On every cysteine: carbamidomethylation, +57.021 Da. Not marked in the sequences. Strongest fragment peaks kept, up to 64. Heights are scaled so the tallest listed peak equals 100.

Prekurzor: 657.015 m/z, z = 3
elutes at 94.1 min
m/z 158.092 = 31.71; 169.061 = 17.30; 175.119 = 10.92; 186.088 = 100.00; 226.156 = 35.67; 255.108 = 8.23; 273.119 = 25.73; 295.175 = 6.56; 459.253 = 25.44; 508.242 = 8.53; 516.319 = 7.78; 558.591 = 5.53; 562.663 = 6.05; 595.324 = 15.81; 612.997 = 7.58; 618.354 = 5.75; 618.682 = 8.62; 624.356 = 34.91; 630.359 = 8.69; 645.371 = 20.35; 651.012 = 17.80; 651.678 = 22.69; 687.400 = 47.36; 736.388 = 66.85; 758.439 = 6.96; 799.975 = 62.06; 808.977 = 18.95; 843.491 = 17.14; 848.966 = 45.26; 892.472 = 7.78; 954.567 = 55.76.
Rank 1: NASPKPPRS[Phospho]PVLEVLER
Probability correct: 0.99
Not ruled out: none close
PTMs: phosphorylation on S9
Elemental formula: C83H142N25O28P
Theoretical neutral mass: 1968.0194 Da
Share of listed intensity explained: 85%
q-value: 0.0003
Precursor neutral mass: 1968.023 Da
Residues the ladder does not order: N1-A2, P4-K5, P7-S9, P10-V11, L12-E13, V14-E16
Ion assignments: b2 186.088 | y12²⁺ 736.388 | y14-H3PO4²⁺ 799.975 | y8 954.567 | y12-H3PO4²⁺ 687.400 | y14²⁺ 848.966 | PK internal 226.156 | prec-H3PO4³⁺ 624.356 | a2 158.092 | b3 273.119 | b9-H3PO4²⁺ 459.253 | prec-H2O³⁺ 651.012 | b2-NH3 169.061 | y15-H3PO4²⁺ 843.491 | b6 595.324 | y1 175.119 | b9²⁺ 508.242 | b3-H2O 255.108 | y4 516.319 | y15²⁺ 892.472 | y6 758.439

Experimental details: Sample source (organism): Caenorhabditis elegans. Conditions of this sample: material: whole animals, neuronal proteins labelled by TurboID; genotype: pan-neuronal pkc-1(A160E) gain of function; pan-neuronal TurboID; time: young adult; extract: streptavidin-enriched proteins, phosphopeptides. The peptides result from digestion with trypsin. The spectra come from Q Exactive HF, and fragmentation was by HCD.